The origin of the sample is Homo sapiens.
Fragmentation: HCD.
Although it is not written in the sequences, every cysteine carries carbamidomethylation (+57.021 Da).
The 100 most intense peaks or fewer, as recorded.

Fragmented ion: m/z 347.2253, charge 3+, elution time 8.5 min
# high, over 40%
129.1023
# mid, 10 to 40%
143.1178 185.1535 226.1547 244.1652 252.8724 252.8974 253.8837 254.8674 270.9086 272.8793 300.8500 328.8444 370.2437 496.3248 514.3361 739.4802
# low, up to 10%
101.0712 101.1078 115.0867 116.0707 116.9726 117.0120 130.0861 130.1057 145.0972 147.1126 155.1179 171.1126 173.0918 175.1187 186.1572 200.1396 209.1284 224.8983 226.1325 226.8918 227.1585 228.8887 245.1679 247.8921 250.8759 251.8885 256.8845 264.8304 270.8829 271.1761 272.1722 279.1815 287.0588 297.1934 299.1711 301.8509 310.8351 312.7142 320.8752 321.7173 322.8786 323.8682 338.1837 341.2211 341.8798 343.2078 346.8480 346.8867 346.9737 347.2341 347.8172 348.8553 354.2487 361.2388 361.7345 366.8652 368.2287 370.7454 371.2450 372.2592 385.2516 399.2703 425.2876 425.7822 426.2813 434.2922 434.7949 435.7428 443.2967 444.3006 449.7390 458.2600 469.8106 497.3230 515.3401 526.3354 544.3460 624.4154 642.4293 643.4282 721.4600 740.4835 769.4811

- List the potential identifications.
  TAKPKAAKPK (prob. 0.85); alternatively ATKPKAAKPK (prob. 0.05)

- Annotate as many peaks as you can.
  147.1126 (y1); 244.1652 (y2); 372.2592 (y3); 443.2967 (y4); 514.3361 (y5); 642.4293 (y6); 321.7173 (y6++); 739.4802 (y7); 370.2437 (y7++); 434.2922 (y8++); 469.8106 (y9++); 173.0918 (b2); 526.3354 (b5); 129.1023 (y1-H2O); 130.0861 (y1-NH3); 226.1547 (y2-H2O); 354.2487 (y3-H2O); 425.2876 (y4-H2O); 361.7345 (y7-NH3++); 425.7822 (y8-NH3++); 145.0972 (a2); 341.2211 (prec-H2O+++); 101.1078 (immonium K); 130.1057 (y1-H2O iso1); 227.1585 (y2-H2O iso1); 245.1679 (y2 iso1); 370.7454 (y7++ iso1); 371.2450 (y7++ iso2); 426.2813 (y8-NH3++ iso1); 434.7949 (y8++ iso1); 444.3006 (y4 iso1); 515.3401 (y5 iso1); 643.4282 (y6 iso1); 740.4835 (y7 iso1)

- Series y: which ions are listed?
  y1, y2, y3, y4, y5, y6, y7, y8 and y9.

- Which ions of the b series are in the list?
  b2 and b5.